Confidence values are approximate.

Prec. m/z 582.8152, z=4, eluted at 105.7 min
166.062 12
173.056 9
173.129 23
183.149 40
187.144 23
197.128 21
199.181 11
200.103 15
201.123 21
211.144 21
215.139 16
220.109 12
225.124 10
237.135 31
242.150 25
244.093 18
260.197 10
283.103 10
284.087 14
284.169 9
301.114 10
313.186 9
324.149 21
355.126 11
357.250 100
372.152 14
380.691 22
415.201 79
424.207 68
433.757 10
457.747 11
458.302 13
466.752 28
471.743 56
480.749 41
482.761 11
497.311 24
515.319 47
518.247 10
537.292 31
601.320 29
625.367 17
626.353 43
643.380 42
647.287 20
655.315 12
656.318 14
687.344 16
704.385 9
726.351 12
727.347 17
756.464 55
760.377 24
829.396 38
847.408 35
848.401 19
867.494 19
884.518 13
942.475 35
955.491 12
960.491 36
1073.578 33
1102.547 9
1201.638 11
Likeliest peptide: VHGSHELSILQN(+0.98)GAQLQGTPIK
Estimated confidence: probable, 95%
PTMs: deamidation on N12 | Theoretical neutral mass: 2327.2234 Da | Bond coverage: 16 of 21 | Protein match: Calponin-homology (CH) domain-containing protein (fln-1, U4PBJ9) | Residues: 1451-1472 | Precursor neutral mass: 2327.232 Da
Explained peaks:
357.250: y3
415.201: b8-H2O++
424.207: b8++
471.743: b9-H2O++
756.464: y7
515.319: y5
626.353: y6-NH3
643.380: y6
480.749: b9++
183.149: int PI-CO
829.396: b8-H2O
960.491: b9
847.408: b8
942.475: b9-H2O
1073.578: b10
537.292: b10++
237.135: b2
601.320: b11++
242.150: int LQ
760.377: b7
497.311: y5-H2O
173.129: int LS-CO
380.691: b7++
201.123: int LS
324.149: b6++
211.144: int PI
647.287: b6
867.494: y8-NH3
244.093: int QN(+0.98)
625.367: y6-H2O
687.344: b13++
200.103: int AQ
372.152: int QN(+0.98)GA
884.518: y8
458.302: y4
1201.638: b11
518.247: b5
260.197: y2
301.114: int QN(+0.98)G
433.757: y8-H2O++
173.056: int N(+0.98)G
313.186: y6-H2O++

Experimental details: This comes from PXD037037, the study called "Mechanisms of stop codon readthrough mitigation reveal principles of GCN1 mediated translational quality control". Species listed for the study: Caenorhabditis elegans and Homo sapiens. Protein cleavage by trypsin. The peptide ions were fragmented by HCD; the mass spectrometer was Q Exactive HF.